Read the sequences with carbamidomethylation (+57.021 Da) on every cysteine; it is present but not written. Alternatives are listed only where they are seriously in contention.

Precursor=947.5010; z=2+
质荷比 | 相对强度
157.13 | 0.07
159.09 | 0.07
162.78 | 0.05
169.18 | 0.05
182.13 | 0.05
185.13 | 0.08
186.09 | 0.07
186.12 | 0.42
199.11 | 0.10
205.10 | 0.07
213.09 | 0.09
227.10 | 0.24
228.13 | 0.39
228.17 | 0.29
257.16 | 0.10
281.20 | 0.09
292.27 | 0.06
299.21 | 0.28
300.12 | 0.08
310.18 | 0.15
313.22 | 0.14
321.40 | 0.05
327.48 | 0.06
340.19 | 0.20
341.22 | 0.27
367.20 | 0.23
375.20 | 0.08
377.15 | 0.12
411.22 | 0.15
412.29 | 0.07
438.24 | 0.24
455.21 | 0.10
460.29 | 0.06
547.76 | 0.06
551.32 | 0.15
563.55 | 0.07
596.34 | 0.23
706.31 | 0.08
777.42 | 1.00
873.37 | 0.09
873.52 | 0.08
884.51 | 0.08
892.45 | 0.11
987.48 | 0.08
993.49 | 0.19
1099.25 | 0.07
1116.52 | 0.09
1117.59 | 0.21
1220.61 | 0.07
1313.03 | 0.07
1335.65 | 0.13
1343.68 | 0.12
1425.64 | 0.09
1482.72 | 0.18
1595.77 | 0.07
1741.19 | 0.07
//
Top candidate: VKAIFDNITDPELAGKY - very high
Modified residues: none; Molecular formula: C87H136N20O27; Calculated monoisotopic mass: 1892.9884 Da; Explained intensity: 76%; Bond coverage: 12 of 16; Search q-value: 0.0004; Source protein: Probable arginine kinase F46H5.3 (F46H5.3, Q10454); Measured neutral mass: 1892.987 Da; Specificity: one end was not made by the enzyme; Order taken from the database: V1-K2, N7-I8, P11-E12, K16-Y17
Assigned peaks:
  157.13 int. AI-CO
  185.13 int. AI
  186.12 int. GK
  199.11 int. PE-CO
  213.09 int. DP
  227.10 int. PE
  228.13 int. NI
  228.17 b2+
  257.16 int. AGK
  281.20 b3-H2O+
  299.21 b3+
  310.18 y2+
  313.22 int. KAI
  340.19 int. PEL
  367.20 y3+
  377.15 int. FDN
  411.22 int. PELA
  412.29 b4+
  438.24 y4+
  455.21 int. DPEL
  460.29 int. KAIF
  551.32 y5+
  596.34 int. PELAGK
  777.42 y7+
  892.45 y8+
  993.49 y9+
  1117.59 b10+
  1220.61 y11+
  1335.65 y12+
  1343.68 b12+
  1482.72 y13+

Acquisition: Source organism: Caenorhabditis elegans. Conditions of this sample: strain: syp-4::ha(ie29); gfp::cosa-1(meIs8); genotype: HA-tagged SYP-4, GFP-tagged COSA-1; material: meiotic nuclei from germline; time: young adult (48 hours after L1); medium: peptone-enriched nematode growth medium with E. coli OP50; treatment: bait: anti-HA antibody (SYP-4::HA); extract: anti-HA immunoprecipitation, in-gel digestion. Protease: chymotrypsin.